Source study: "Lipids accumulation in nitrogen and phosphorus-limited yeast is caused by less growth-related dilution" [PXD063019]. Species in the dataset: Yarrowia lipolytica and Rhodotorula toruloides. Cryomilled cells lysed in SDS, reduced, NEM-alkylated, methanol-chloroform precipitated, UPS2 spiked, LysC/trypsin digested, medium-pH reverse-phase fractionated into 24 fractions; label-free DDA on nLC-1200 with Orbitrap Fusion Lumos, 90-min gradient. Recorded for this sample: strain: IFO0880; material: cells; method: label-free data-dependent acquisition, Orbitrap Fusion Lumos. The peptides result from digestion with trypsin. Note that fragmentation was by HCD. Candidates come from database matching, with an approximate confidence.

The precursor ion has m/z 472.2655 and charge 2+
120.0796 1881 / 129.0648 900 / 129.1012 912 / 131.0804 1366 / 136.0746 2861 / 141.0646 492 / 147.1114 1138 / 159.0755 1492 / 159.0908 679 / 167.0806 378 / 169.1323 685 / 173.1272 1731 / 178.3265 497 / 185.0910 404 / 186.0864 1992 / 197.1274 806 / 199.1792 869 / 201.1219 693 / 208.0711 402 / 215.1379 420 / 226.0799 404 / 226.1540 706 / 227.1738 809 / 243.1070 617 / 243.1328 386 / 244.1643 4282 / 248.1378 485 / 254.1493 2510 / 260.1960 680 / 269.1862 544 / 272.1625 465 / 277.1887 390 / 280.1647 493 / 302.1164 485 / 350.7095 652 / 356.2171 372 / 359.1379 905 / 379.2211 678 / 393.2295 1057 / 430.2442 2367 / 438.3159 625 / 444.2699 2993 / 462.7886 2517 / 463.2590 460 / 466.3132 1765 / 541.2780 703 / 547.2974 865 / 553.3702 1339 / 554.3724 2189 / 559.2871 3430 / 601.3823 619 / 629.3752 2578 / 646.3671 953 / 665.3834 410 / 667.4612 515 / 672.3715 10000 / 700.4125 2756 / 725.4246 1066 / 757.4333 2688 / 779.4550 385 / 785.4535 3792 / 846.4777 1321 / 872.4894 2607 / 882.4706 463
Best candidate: ASILEWPK
Posterior probability: 99%
Not ruled out: n/a
Matched intensity: 50%
Bonds covered: 7 of 7
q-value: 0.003
Precursor neutral mass: 942.516 Da
Stretches of unproven order: none
Ion assignments:
129.1012 y1-H2O
131.0804 a2
141.0646 b2-H2O
147.1114 y1
159.0755 b2
159.0908 imm. W
173.1272 int SI-CO
199.1792 int IL-CO
201.1219 int SI
215.1379 int LE-CO
226.1540 y2-H2O
227.1738 int IL
243.1328 int LE
244.1643 y2
254.1493 b3-H2O
272.1625 b3
356.2171 int ILE
393.2295 y6 2+
430.2442 y3
463.2590 p-H2O 2+
541.2780 y4-H2O
559.2871 y4
672.3715 y5
785.4535 y6
872.4894 y7